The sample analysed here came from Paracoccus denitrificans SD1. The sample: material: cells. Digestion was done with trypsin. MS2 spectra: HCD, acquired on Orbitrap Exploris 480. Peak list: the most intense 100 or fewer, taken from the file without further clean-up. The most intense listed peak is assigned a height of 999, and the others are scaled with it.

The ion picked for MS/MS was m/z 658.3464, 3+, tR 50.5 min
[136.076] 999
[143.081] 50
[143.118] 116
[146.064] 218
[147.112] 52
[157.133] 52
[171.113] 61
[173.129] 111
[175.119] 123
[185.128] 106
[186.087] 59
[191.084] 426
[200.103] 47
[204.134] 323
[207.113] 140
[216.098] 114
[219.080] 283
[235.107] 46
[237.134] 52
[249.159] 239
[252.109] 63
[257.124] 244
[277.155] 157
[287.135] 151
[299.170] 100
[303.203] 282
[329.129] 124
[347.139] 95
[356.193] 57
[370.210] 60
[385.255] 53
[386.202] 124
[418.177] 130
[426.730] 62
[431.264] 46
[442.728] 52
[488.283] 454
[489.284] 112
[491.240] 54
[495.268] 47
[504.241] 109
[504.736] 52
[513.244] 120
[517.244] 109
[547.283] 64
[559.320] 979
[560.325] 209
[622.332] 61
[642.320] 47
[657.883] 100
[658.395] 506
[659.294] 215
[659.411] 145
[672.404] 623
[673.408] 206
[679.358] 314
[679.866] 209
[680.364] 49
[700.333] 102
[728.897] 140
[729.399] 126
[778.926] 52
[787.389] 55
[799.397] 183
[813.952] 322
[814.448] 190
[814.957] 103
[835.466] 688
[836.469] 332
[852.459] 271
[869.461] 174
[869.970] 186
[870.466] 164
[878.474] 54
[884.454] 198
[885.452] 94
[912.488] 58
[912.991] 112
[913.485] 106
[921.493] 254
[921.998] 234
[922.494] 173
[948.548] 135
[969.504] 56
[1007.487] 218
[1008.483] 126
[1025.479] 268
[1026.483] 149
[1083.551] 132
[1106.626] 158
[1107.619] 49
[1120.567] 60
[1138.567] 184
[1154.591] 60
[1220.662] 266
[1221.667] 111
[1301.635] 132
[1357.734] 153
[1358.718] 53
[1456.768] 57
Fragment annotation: y1 = 147.112, y2 = 204.134, y3 = 303.203, y4 = 431.264, y5 = 488.283, y6 = 559.320, y7 = 672.404, y8 = 835.466, y9 = 948.548, y11 = 1106.626, y12 = 1220.662, y13 = 1357.734, y13++ = 679.358, y14 = 1456.768, y14++ = 728.897, y16++ = 813.952, y18++ = 921.493, b2 = 219.080, b3 = 347.139, b4 = 418.177, b5 = 517.244, b10 = 1025.479, b10++ = 513.244, b11 = 1138.567, b12 = 1301.635, y17-NH3++ = 869.461, y18-H2O++ = 912.488, y18-NH3++ = 912.991, b3-H2O = 329.129, b10-H2O = 1007.487, b10-H2O++ = 504.241, b10-NH3++ = 504.736, b11-H2O = 1120.567, b12-H2O++ = 642.320, a2 = 191.084, internal AV-CO = 143.118, internal LA-CO = 157.133, internal AV = 171.113, internal LA = 185.128, internal GQ = 186.087, internal QA = 200.103, internal SQ = 216.098, internal VH = 237.134, internal IY-CO = 249.159, internal HN = 252.109, internal AGQ = 257.124, internal IY = 277.155, internal SQA = 287.135, internal QAV = 299.170, internal AGQV = 356.193, internal LAGQ = 370.210, internal SQAV = 386.202, imm Y = 136.076, y5 M+1 = 489.284, y6 M+1 = 560.325, y7 M+1 = 673.408, y13++ M+1 = 679.866, y13++ M+2 = 680.364, y14++ M+1 = 729.399, y16++ M+1 = 814.448, y8 M+1 = 836.469, y17-NH3++ M+1 = 869.970, y17-NH3++ M+2 = 870.466, y18-NH3++ M+1 = 913.485, y18++ M+1 = 921.998, y18++ M+2 = 922.494, b10-H2O M+1 = 1008.483, b10 M+1 = 1026.483, y12 M+1 = 1221.667
Ranked matches: {"MSQAVVHNGTIYLAGQVGK": "99%"}
Modifications: none
Elemental formula: C86H141N25O26S
Cleavages seen: 17 of 18
Protein match: Endoribonuclease L-PSP (Pden_3910, A1B8Y2)